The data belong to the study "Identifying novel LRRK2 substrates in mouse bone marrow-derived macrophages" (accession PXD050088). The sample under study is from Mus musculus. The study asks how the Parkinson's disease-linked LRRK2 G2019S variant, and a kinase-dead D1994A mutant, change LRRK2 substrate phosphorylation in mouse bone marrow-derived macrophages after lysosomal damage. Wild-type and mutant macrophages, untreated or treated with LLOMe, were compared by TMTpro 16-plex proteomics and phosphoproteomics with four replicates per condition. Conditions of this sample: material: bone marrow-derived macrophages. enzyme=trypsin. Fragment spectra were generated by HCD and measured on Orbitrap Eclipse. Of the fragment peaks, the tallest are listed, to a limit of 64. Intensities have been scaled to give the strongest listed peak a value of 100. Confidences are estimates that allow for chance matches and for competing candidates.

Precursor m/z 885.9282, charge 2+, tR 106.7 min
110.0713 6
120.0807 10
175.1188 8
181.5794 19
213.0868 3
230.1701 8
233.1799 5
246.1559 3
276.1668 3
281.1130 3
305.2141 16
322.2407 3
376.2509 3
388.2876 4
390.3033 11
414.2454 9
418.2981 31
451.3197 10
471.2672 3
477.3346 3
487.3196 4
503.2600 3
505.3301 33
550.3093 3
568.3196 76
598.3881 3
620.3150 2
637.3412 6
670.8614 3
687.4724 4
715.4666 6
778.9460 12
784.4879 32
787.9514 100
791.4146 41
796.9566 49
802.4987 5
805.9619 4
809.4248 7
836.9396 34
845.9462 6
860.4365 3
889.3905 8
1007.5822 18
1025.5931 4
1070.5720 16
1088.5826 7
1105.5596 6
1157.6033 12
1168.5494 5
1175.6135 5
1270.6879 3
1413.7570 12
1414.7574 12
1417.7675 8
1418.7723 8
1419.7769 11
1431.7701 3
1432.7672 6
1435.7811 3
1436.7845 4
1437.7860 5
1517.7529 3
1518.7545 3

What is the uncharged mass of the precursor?
1769.842 Da [(m/z − 1.00728) × 2].

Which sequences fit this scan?
  [TMTpro]-LSPLS[Phospho]PGS[Phospho]PGPAAR | almost certain, 99%

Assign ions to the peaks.
175.1188 → y1
246.1559 → y2
414.2454 → y4
471.2672 → y5
568.3196 → y6
889.3905 → y9
418.2981 → b1
505.3301 → b2
715.4666 → b4
637.3412 → y7-H3PO4
791.4146 → y9-H3PO4
1168.5494 → y12-H3PO4
487.3196 → b2-H2O
784.4879 → b5-H3PO4
1105.5596 → b8-H3PO4
390.3033 → a1
477.3346 → a2
687.4724 → a4
836.9396 → prec-H3PO4²⁺
305.2141 → tag ion

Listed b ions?
b1, b2 and b4.